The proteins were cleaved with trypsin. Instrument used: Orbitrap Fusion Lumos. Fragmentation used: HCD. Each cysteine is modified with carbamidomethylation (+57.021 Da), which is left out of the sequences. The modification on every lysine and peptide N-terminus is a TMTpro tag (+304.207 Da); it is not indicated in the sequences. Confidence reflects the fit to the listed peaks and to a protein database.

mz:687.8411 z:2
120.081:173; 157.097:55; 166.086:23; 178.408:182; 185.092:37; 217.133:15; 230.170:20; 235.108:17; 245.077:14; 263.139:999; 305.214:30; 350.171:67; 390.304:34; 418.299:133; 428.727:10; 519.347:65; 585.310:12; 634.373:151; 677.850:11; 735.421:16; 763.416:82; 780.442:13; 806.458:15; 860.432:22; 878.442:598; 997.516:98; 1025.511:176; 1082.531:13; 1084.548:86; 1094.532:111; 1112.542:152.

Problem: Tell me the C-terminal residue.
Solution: F = phenylalanine.

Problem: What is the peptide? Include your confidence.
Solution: LTDEDFSPF
ID confidence: 99%

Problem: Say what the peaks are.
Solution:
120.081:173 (F immonium); 157.097:55 (SP-CO internal); 166.086:23 (y1); 178.408:182 (none); 185.092:37 (SP internal); 217.133:15 (none); 230.170:20 (none); 235.108:17 (FS internal); 245.077:14 (DE internal); 263.139:999 (y2); 305.214:30 (tag ion); 350.171:67 (y3); 390.304:34 (a1); 418.299:133 (b1); 428.727:10 (none); 519.347:65 (b2); 585.310:12 (none); 634.373:151 (b3); 677.850:11 (none); 735.421:16 (a4); 763.416:82 (b4); 780.442:13 (none); 806.458:15 (none); 860.432:22 (b5-H2O); 878.442:598 (b5); 997.516:98 (a6); 1025.511:176 (b6); 1082.531:13 (none); 1084.548:86 (a7); 1094.532:111 (b7-H2O); 1112.542:152 (b7).

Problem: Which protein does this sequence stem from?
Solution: WASH complex subunit 2A (WASHC2A, Q641Q2), residues 346 to 354 (not unique: other genes encoding it, 1).

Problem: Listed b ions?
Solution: b1, b2, b3, b4, b5, b6 and b7.

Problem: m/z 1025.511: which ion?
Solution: The ion b6 gives the peak at m/z 1025.511; it corresponds to the first 6 residues (LTDEDF), charge 1+.

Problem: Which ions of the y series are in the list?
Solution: y1, y2 and y3.